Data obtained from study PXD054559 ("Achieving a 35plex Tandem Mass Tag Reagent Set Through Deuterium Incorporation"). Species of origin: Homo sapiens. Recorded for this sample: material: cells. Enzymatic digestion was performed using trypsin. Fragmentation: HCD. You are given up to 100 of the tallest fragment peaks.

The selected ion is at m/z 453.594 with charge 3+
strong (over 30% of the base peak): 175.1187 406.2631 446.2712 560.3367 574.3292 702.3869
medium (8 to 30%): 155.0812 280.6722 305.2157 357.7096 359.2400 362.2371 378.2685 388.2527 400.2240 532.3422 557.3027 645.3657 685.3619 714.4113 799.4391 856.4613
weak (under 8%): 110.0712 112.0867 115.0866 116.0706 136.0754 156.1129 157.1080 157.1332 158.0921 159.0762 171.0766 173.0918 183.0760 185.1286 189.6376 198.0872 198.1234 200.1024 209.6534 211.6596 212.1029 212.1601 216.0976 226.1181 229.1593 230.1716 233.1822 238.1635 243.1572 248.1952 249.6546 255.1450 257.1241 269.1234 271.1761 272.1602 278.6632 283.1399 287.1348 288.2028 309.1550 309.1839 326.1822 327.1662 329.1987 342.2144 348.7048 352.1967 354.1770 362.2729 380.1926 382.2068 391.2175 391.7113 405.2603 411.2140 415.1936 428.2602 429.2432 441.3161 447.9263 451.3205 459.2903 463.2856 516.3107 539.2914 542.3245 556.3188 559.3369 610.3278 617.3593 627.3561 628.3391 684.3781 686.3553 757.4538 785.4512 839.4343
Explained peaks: 112.0867 [immonium R-NH3], 155.0812 [internal PG], 157.1080 [y1-H2O], 157.1332 [internal AL-CO], 158.0921 [y1-NH3], 159.0762 [internal SA], 175.1187 [y1], 185.1286 [internal AL], 198.0872 [internal QS-H2O], 200.1024 [internal AQ], 212.1029 [internal GPG], 216.0976 [internal QS], 226.1181 [internal PGA], 257.1241 [internal GAQ], 269.1234 [internal AQS-H2O], 271.1761 [y2-NH3], 272.1602 [internal SAL], 278.6632 [y5-H2O++], 283.1399 [internal GPGA], 287.1348 [internal AQS], 288.2028 [y2], 305.2157 [tag ion], 309.1550 [internal PGPG], 342.2144 [y3-NH3], 354.1770 [internal PGAQ], 359.2400 [y3], 378.2685 [a1], 380.1926 [internal PGPGA], 391.2175 [y8-H2O++], 391.7113 [y8-NH3++], 400.2240 [y8++], 406.2631 [b1], 428.2602 [y4-H2O], 429.2432 [y4-NH3], 446.2712 [y4], 532.3422 [a3], 542.3245 [b3-H2O], 556.3188 [y5-H2O], 557.3027 [y5-NH3], 560.3367 [b3], 574.3292 [y5], 627.3561 [y6-H2O], 628.3391 [y6-NH3], 645.3657 [y6], 684.3781 [y7-H2O], 685.3619 [y7-NH3], 702.3869 [y7], 714.4113 [b5], 757.4538 [a6], 785.4512 [b6], 799.4391 [y8], 839.4343 [y9-NH3], 856.4613 [y9]
Peptide: [TMTpro]-TPGPGAQSALR
Reliability: secure
Also possible: none found
Modified residues: a TMTpro tag on the N-terminus | Calculated mass: 1357.7639 Da | Backbone bonds with an ion: 10 of 10 | Protein match: Small ribosomal subunit protein uS11 (RPS14, P62263) | Protein positions: 107-117 | Species: Homo sapiens | Neutral mass: 1357.760 Da